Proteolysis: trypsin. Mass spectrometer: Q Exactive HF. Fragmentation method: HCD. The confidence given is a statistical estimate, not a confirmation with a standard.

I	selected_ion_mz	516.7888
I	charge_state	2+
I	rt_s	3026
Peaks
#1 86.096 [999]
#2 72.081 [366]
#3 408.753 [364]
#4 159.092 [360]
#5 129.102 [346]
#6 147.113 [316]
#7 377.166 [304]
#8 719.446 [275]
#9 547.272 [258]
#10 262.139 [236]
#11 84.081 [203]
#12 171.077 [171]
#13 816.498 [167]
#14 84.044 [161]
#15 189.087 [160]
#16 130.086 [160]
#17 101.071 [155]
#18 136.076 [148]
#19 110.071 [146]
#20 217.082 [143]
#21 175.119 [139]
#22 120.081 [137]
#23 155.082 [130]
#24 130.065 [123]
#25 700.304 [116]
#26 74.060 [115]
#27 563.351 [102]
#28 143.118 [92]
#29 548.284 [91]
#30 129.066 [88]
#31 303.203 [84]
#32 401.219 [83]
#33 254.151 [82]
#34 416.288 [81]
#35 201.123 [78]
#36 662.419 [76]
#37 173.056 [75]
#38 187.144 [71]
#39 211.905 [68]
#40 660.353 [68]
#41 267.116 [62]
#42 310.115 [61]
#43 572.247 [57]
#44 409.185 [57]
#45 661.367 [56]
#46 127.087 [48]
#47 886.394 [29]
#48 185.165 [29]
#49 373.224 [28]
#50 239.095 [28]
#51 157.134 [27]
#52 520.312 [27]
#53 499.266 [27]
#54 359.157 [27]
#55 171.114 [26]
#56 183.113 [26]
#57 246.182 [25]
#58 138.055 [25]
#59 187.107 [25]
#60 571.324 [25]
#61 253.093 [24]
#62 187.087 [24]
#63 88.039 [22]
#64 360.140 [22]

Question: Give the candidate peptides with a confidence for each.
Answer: TDPGVFIGVK
Match confidence: high, 99%

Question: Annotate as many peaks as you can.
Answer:
72.08 imm(V)
74.06 a1
84.08 imm(K-NH3)
86.10 imm(L/I)
88.04 imm(D)
120.08 imm(F)
127.09 int. PG-CO
129.10 y1-H2O
130.09 y1-NH3
143.12 int. IG-CO
147.11 y1
155.08 int. PG
171.11 int. IG
189.09 a2
217.08 b2
246.18 y2
254.15 int. PGV
303.20 y3
401.22 int. PGVF
408.75 y8^2
416.29 y4
563.35 y5
571.32 int. PGVFIG
662.42 y6
719.45 y7
816.50 y8

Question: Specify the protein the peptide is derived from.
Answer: Interleukin-33 (IL33, O95760), residues 234 to 243.

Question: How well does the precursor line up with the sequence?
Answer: The calculated m/z comes out at 516.7898, for an error of -2.0 ppm.